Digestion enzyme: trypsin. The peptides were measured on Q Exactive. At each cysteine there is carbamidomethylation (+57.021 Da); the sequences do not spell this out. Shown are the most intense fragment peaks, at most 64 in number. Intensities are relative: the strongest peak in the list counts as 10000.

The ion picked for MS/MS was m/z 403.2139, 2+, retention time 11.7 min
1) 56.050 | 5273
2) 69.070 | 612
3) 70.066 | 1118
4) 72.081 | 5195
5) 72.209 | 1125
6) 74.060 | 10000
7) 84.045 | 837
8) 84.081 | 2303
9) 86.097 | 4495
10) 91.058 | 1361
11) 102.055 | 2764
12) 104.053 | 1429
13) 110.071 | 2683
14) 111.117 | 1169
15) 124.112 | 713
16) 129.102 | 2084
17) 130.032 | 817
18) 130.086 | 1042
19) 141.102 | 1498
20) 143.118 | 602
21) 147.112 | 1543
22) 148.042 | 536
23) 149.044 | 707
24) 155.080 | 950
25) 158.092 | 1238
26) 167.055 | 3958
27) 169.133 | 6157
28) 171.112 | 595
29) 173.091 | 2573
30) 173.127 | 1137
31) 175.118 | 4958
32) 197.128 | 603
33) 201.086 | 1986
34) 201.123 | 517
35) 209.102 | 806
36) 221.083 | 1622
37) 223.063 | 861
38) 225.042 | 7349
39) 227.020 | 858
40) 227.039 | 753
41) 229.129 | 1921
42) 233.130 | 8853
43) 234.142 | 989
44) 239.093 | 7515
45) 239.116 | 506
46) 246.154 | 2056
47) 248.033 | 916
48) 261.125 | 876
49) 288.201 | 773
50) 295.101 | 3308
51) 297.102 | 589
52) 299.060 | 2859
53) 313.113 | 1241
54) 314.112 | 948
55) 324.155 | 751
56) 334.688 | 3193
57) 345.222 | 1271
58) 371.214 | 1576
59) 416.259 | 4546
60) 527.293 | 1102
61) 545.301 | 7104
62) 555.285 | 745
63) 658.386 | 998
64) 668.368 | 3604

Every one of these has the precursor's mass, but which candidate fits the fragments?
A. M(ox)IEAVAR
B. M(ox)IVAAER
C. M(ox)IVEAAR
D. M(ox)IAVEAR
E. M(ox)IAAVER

A.

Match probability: 99%
Fragment annotation: 72.081 [imm(V)], 84.045 [imm(E-H2O)], 86.097 [imm(L/I)], 102.055 [imm(E)], 104.053 [imm(M)], 158.092 [y1-NH3], 175.118 [y1], 197.128 [b2-CH4SO], 229.129 [y2-NH3], 233.130 [a2], 246.154 [y2], 261.125 [b2], 345.222 [y3], 371.214 [precursor-CH4SO++], 416.259 [y4], 527.293 [y5-H2O], 545.301 [y5], 658.386 [y6]